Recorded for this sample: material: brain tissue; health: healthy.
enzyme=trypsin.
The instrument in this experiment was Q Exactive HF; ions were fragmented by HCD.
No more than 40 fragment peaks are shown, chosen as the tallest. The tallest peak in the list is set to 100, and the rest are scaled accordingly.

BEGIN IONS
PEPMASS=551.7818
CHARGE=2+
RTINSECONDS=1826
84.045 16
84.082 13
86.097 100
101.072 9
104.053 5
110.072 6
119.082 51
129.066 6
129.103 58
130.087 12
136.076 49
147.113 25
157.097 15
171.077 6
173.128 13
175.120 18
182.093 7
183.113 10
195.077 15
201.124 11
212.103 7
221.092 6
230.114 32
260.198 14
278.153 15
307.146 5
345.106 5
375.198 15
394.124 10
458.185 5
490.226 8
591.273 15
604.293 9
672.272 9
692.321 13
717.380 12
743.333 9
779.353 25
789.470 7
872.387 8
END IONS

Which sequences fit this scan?
(pyro)-QVISTTDAER
Assignment confidence: 90%

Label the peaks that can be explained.
a1+ = 84.045, immonium L/I = 86.097, immonium Q = 101.072, y1+ = 175.120, a2+ = 183.113, y3+ = 375.198, y4+ = 490.226, y5+ = 591.273, y6+ = 692.321, y7+ = 779.353

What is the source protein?
Phosphoacetylglucosamine mutase (PGM3, A0ABI7XBB7), residues 461 to 470.

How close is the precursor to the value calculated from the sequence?
m/z (calc) = 551.7724; error = +17.1 ppm.

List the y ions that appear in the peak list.
y1, y3, y4, y5, y6 and y7.

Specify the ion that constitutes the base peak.
That peak, m/z 86.097, is immonium L/I: the immonium ion of leucine or isoleucine.